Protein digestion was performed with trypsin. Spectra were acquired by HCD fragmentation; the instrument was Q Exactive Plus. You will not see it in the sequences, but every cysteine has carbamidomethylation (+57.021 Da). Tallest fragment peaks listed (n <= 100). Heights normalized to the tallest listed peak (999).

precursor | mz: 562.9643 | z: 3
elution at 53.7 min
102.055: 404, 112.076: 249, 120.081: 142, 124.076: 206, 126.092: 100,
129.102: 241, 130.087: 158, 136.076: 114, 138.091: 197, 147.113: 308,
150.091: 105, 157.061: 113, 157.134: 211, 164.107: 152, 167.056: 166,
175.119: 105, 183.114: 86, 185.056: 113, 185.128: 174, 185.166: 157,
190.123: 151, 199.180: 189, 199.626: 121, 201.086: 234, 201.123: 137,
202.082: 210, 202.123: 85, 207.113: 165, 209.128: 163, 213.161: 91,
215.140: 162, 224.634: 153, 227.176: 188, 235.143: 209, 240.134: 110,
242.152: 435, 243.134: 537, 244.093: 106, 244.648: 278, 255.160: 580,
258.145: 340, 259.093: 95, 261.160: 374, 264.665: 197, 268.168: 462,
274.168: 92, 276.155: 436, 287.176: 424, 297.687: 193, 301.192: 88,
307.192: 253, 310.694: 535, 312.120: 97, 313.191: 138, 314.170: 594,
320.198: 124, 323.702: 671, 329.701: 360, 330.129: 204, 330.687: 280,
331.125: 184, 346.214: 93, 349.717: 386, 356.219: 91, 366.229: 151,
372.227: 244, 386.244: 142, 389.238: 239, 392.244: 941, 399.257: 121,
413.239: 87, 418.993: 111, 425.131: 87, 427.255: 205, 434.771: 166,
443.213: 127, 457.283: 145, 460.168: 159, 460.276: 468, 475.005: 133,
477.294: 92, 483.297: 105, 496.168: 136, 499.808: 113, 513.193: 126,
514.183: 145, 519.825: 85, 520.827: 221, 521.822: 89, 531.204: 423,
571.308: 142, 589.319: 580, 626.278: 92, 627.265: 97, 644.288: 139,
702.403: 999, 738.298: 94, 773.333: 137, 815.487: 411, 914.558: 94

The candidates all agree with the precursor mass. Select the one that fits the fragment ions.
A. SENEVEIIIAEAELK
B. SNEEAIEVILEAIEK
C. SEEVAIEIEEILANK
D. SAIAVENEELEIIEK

B, namely SNEEAIEVILEAIEK. For the b and y ions, the match counts are 7 for A, 14 for B, 2 for C and 4 for D.

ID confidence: very high
Fragment assignments:
ion	m/z
Imm-E	102.055
y1-H2O	129.102
y1-NH3	130.087
y1	147.113
b2-NH3	185.056
b2	202.082
y2-H2O	258.145
y2	276.155
EEA-H2O internal	312.120
EAI internal	314.170
EEA internal	330.129
b3	331.125
ILE internal	356.219
y3	389.238
AIEV internal	413.239
ILEA internal	427.255
EEAI internal	443.213
b4	460.168
y4	460.276
b5-H2O	513.193
b5-NH3	514.183
b5	531.204
y5-H2O	571.308
y5	589.319
b6-H2O	626.278
b6-NH3	627.265
b6	644.288
y6	702.403
b7	773.333
y7	815.487
y8	914.558